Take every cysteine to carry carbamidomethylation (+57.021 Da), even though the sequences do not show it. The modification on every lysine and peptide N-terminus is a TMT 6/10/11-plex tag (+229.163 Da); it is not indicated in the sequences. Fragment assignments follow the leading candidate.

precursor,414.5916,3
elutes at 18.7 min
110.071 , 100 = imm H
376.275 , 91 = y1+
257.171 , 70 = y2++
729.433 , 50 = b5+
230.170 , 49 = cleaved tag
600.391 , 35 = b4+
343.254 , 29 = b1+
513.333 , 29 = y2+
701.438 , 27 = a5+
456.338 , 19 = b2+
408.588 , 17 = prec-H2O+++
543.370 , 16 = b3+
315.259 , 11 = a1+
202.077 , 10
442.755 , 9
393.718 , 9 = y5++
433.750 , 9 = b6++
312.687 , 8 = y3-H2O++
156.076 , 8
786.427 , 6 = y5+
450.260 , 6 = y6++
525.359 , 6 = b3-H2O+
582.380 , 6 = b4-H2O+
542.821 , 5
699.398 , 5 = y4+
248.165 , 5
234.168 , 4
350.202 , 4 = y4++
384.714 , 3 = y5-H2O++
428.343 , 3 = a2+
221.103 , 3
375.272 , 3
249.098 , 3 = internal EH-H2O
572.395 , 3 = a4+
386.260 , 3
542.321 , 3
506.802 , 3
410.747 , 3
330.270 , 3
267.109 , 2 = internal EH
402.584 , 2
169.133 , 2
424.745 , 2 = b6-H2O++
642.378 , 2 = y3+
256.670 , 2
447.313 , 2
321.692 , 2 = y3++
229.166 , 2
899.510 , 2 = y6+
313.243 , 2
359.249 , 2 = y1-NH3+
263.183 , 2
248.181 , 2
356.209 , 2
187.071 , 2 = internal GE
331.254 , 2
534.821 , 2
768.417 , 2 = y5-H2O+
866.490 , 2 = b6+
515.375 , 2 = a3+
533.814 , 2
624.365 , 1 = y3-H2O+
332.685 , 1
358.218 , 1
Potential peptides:
- IISGEHK 0.99
Modified residues: only the fixed ones; Molecular formula: C50[13C]8H98N12[15N]2O15; Error: -1.2 ppm; Bond coverage: 6 of 6; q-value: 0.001; Precursor neutral mass: 1240.753 Da; Order not shown by the fragments: none

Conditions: The sample was prepared from Chryseobacterium sp. P567. Experimental condition: strain: WX1; material: cells; time: 24 h; medium: doxycycline degradation medium. Digest: trypsin. Acquisition: HCD on Orbitrap Exploris 480.